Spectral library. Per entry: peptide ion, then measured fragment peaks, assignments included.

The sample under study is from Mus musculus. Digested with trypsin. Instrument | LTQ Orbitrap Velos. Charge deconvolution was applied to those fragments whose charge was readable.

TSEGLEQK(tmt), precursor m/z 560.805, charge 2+
[102.055]=45.4 Imm-E, [116.071]=14.9, [143.082]=10.6, [143.118]=22.0 int(GL-CO), [145.062]=2.8, [161.092]=46.1 a2+
[169.061]=8.6 int(EG-H2O), [171.077]=38.8 b2-H2O+, [171.113]=9.8 int(GL), [175.119]=12.4, [175.157]=3.8, [187.072]=18.0 int(EG)
[188.161]=2.8, [189.088]=45.5 b2+, [199.072]=9.2 int(SE-H2O), [215.139]=5.0 int(LE-CO), [217.083]=17.2 int(SE), [227.067]=2.7
[230.171]=50.3 tag ion, [240.098]=6.3, [243.134]=4.2 int(LE), [244.158]=2.8, [254.150]=6.4, [256.094]=8.0 int(SEG-H2O)
[274.104]=24.7 int(SEG), [282.109]=3.7, [282.148]=3.7 int(EGL-H2O), [299.675]=9.4, [300.120]=16.9 b3-H2O+, [300.157]=6.7 int(EGL)
[313.245]=3.4, [318.130]=2.8 b3+, [330.270]=3.5, [357.141]=10.6 b4-H2O+, [359.194]=2.9, [368.183]=2.6
[375.151]=11.0 b4+, [375.267]=3.4, [376.277]=84.0 y1+, [398.210]=3.3, [452.220]=2.9, [460.242]=4.7
[486.329]=6.9 y2-H2O+, [487.309]=24.5 y2-NH3+, [504.335]=85.0 y2+, [510.828]=2.8, [598.338]=6.6, [615.368]=25.8 y3-H2O+
[616.354]=9.0 y3-NH3+, [632.373]=3.0, [633.379]=100.0 y3+, [687.399]=3.1, [746.463]=18.4 y4+, [785.475]=3.2 y5-H2O+
[786.438]=2.7, [803.485]=48.0 y5+, [914.511]=4.3 y6-H2O+, [932.530]=10.8 y6+, [945.481]=2.8, [961.463]=5.0
[962.456]=6.0, [963.479]=13.7, [965.496]=5.7, [1119.597]=12.7
Posterior probability: 0.99

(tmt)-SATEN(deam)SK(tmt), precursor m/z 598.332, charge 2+
[173.150]=2.9, [175.157]=3.0, [176.160]=3.1, [186.153]=2.2, [188.160]=3.2, [224.413]=1.4
[230.170]=46.7 tag ion, [289.206]=4.3 a1+, [317.203]=10.3 b1+, [360.245]=6.2 a2+, [376.277]=4.8 y1+, [388.240]=7.6 b2+
[396.443]=1.3, [415.522]=1.3, [461.298]=1.6 a3+, [463.308]=27.4 y2+, [489.288]=4.3 b3+, [576.316]=1.5
[578.336]=7.3 y3+, [589.333]=5.7 prec-H2O++, [618.117]=1.3, [618.330]=6.7 b4+, [653.330]=1.5, [682.002]=2.4
[707.386]=4.2 y4+, [730.911]=1.3, [733.359]=22.4 b5+, [735.397]=2.1, [744.008]=1.3, [755.036]=1.7
[769.171]=1.3, [795.977]=2.3, [804.407]=1.6, [808.429]=5.6 y5+, [820.385]=3.4 b6+, [820.849]=2.0
[838.401]=6.6, [879.473]=4.7 y6+, [880.463]=1.9, [883.077]=2.1, [887.489]=2.1, [888.154]=2.0
[923.417]=1.7, [926.494]=1.4, [941.862]=1.7, [958.636]=1.9, [966.495]=9.2, [979.459]=1.7
[982.169]=1.3, [992.903]=1.8, [999.527]=2.2, [1017.863]=2.0, [1020.503]=5.8, [1023.524]=4.1
[1024.837]=1.4, [1033.113]=1.3, [1038.533]=100.0, [1065.901]=2.6, [1086.430]=1.7, [1126.657]=1.5
[1133.858]=1.6, [1134.597]=1.3, [1135.164]=3.4, [1195.659]=64.0 prec+
Posterior probability: 0.99

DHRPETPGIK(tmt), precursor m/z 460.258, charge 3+
[102.344]=5.1, [110.071]=20.6 Imm-H, [136.076]=32.3, [137.082]=5.6, [138.366]=4.9, [139.224]=5.1
[155.082]=11.5 int(PG), [161.228]=4.8, [165.904]=5.0, [172.328]=4.8, [202.546]=4.8, [214.544]=5.8
[225.099]=9.6 a2+, [230.171]=9.1 tag ion, [231.740]=5.0, [236.068]=7.6, [253.094]=17.8 b2+, [274.783]=5.7
[296.557]=6.2, [303.177]=11.2, [303.786]=4.9, [304.156]=6.6, [307.918]=5.3, [318.149]=16.6 b5++
[322.221]=82.5 y4++, [339.608]=5.5, [354.675]=15.9, [359.669]=16.0 b6-H2O++, [368.672]=41.8 b6++, [369.104]=6.3
[375.276]=7.9, [376.276]=92.9 y1+, [391.851]=7.9, [409.196]=10.4 b3+, [445.580]=10.1, [445.707]=13.4 b8++
[489.361]=36.4 y2+, [491.777]=11.6, [520.264]=8.8 int(HRPE), [546.382]=100.0 y3+, [563.843]=18.4 y8++, [603.305]=8.6
[616.644]=5.9, [621.313]=14.4, [635.292]=27.6 b5+, [643.435]=53.7 y4+, [692.311]=21.4, [708.342]=10.0 a6+
[718.325]=25.5 b6-H2O+, [736.337]=31.8 b6+, [855.583]=5.1, [874.428]=6.0, [890.408]=26.7 b8+, [918.522]=44.2
[1199.641]=5.5, [1223.644]=5.1, [1302.300]=4.8
Posterior probability: 0.99